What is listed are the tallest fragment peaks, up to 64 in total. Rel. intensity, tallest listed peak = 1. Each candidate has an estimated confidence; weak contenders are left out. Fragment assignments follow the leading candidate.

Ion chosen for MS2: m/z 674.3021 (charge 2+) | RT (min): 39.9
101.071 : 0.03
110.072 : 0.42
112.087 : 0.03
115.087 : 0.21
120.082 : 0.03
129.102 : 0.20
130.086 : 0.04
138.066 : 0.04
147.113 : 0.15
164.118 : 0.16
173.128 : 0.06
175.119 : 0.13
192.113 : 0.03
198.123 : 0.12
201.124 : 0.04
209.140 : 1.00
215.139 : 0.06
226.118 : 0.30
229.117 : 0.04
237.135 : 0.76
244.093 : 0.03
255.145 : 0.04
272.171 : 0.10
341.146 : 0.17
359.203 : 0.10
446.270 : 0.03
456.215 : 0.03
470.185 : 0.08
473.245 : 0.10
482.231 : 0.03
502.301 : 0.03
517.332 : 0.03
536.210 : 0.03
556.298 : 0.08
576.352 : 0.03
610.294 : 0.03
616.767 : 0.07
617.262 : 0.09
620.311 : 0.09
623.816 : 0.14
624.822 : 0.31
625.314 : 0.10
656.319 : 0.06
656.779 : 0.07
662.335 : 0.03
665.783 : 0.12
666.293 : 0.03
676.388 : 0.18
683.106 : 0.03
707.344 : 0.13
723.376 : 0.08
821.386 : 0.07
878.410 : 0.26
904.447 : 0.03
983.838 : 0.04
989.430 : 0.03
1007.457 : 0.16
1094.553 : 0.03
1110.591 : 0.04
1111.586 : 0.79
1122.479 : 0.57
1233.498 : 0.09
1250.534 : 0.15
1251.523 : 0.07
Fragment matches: 175.119: y1, 272.171: y2, 359.203: y3, 473.245: y4, 620.311: y5, 707.344: y6, 821.386: y7, 878.410: y8, 1007.457: y9, 1122.479: y10, 1250.534: y11, 226.118: b2, 341.146: b3, 470.185: b4, 255.145: y2-17, 456.215: y4-17, 989.430: y9-18, 1233.498: y11-17, 616.767: y11-18(2+), 617.262: y11-17(2+), 198.123: a2, 665.783: prec-17(2+), 101.071: imm. Q, 112.087: imm. R-17, 120.082: imm. F
Rank 1: PQDEGNSFNSPR
ID confidence: 99%
Molecular formula: C55H82N18O22
Mass error: +3.4 ppm
Bonds covered: 11 of 11
From protein: Eukaryotic translation initiation factor 3 subunit D (EIF3D, O15371)
Organism: Homo sapiens

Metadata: The sample analysed here came from Homo sapiens. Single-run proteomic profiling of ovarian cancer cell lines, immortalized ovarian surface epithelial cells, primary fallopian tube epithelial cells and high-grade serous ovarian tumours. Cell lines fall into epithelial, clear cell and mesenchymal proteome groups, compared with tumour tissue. Experimental condition: material: cell line; strain: OVISE. Fragmentation by HCD.